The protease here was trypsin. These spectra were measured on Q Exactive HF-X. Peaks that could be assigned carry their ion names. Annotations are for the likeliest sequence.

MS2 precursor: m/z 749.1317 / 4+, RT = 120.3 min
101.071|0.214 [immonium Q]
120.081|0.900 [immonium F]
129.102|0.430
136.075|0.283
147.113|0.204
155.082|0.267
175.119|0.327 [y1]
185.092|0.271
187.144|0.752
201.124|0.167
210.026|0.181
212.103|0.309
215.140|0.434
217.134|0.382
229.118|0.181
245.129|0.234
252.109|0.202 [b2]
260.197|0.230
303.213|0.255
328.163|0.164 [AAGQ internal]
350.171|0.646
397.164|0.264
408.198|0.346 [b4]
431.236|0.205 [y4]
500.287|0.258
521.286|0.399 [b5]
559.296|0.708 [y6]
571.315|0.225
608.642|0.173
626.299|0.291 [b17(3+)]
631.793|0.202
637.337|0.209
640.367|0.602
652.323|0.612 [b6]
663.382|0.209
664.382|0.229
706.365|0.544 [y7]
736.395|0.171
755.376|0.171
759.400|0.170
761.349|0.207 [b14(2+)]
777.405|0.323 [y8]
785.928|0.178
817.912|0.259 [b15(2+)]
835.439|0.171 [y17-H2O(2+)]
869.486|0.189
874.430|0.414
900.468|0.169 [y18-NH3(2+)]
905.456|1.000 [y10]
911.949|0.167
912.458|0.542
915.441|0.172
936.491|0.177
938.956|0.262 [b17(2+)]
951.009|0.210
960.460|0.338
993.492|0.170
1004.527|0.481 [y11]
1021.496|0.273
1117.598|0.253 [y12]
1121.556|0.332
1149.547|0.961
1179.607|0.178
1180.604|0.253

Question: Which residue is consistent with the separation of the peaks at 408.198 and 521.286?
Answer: With a residue mass of 113.084, leucine or isoleucine (L/I) matches the gap of 113.088.

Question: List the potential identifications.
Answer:
#1 NHGVIMPDANKENTLNQLVGAAFGAAGQR (0.99)

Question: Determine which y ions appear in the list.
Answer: y1, y4, y6, y7, y8, y10, y11 and y12.

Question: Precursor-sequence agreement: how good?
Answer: The calculated value is m/z 749.1307, and the resulting error is +1.3 ppm.

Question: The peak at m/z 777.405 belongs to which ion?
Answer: The peak at m/z 777.405 is the ion y8, which here means the last 8 residues (AFGAAGQR), charge 1+.

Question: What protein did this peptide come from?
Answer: methylmalonate-semialdehyde dehydrogenase (CoA acylating) (DPMN_094828, A0A9D4L5R8, Dreissena polymorpha), residues 276 to 304.